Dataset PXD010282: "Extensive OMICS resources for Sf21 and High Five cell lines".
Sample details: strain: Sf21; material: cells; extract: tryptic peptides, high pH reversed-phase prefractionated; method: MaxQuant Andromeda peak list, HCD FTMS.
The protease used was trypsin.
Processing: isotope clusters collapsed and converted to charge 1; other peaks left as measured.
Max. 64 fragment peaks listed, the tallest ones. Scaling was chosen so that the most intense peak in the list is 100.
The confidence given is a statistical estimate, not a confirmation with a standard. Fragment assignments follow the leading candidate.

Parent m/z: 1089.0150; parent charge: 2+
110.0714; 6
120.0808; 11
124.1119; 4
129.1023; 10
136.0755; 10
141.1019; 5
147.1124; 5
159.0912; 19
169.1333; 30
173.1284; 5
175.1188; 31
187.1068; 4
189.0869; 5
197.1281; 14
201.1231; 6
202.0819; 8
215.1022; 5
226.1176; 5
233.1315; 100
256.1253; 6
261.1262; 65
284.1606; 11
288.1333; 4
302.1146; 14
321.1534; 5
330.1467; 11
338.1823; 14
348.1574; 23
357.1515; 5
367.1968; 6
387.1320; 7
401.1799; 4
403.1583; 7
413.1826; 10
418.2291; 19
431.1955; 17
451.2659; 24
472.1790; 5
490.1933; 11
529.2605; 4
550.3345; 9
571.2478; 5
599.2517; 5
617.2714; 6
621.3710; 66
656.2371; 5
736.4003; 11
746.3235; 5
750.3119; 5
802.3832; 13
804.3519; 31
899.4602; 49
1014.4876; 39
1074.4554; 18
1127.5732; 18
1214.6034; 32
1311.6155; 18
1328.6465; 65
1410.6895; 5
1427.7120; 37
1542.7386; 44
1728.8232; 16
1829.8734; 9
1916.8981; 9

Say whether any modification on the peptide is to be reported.
Yes. Mods: oxidation on M1.

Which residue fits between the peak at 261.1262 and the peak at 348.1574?
The match is serine (S): gap 87.0312, residue mass 87.0320.

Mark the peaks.
a2	233.1315
y5	621.3710
b2	261.1262
y11	1328.6465
y7	899.4602
y13	1542.7386
y8	1014.4876
y12	1427.7120
y10	1214.6034
y1	175.1188
y3	451.2659
b3	348.1574
immonium W	159.0912
y9	1127.5732
y11-17	1311.6155
b4-18	431.1955
y14	1728.8232
y2	338.1823
b2-64	197.1281
internal WD	302.1146
b3-18	330.1467
b3-64	284.1606
y6	736.4003
internal STWD	490.1933
immonium Y	136.0755
y4	550.3345
y16	1916.8981
y15	1829.8734
internal NS	202.0819
internal TWD	403.1583
b5-18	617.2714
internal IS	201.1231
internal DV	215.1022
internal ST	189.0869
y2-17	321.1534
b6	750.3119
y12-17	1410.6895
internal IS-28	173.1284
internal TW	288.1333
internal WDV	401.1799
internal DV-28	187.1068

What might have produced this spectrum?
M[+15.9949]ISTWDVNSIDYDAVLYR 99%

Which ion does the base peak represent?
The identity of the m/z 233.1315 peak is a2: the first 2 residues (MI), charge 1+, minus CO.

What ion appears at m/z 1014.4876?
For m/z 1014.4876, the assignment is y8: the last 8 residues (DYDAVLYR), charge 1+.

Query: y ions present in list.
y1, y2, y3, y4, y5, y6, y7, y8, y9, y10, y11, y12, y13, y14, y15 and y16.

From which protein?
Protein mini spindles isoform X1 (LOC118270971, A0A9R0DS53, Spodoptera frugiperda), residues 1725 to 1742 (shared; other genes: 3).